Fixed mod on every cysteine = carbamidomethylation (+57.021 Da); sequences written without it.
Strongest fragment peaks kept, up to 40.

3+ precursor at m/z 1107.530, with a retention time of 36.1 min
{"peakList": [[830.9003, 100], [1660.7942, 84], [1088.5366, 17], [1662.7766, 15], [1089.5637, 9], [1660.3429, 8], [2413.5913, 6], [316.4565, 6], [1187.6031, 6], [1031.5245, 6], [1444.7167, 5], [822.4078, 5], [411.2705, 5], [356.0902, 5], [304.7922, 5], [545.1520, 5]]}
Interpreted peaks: b16++ at 830.9003, b16 at 1660.7942
Top hit: (ac)-M(ox)TVAAPPVAPVHENGMNGGAPGHHVNTM(ox)SLPR
Confidence in the match: 25%
Alternatives: (ac)-MTVAAPPVAPVHENGM(ox)NGGAPGHHVNTM(ox)SLPR, probability 25%; (ac)-M(ox)TVAAPPVAPVHENGM(ox)NGGAPGHHVNTMSLPR, probability 10%; anything else, probability 40%
The site of the modification is ambiguous.

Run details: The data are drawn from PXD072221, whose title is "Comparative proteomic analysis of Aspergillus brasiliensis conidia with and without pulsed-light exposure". Origin (species): Aspergillus brasiliensis CBS 101740. Conditions of this sample: strain: CBS 101740; material: conidia; treatment: pulsed light; dose: 1.24 J/cm2. Digestion: trypsin. Mass spectrometer: Q Exactive HF.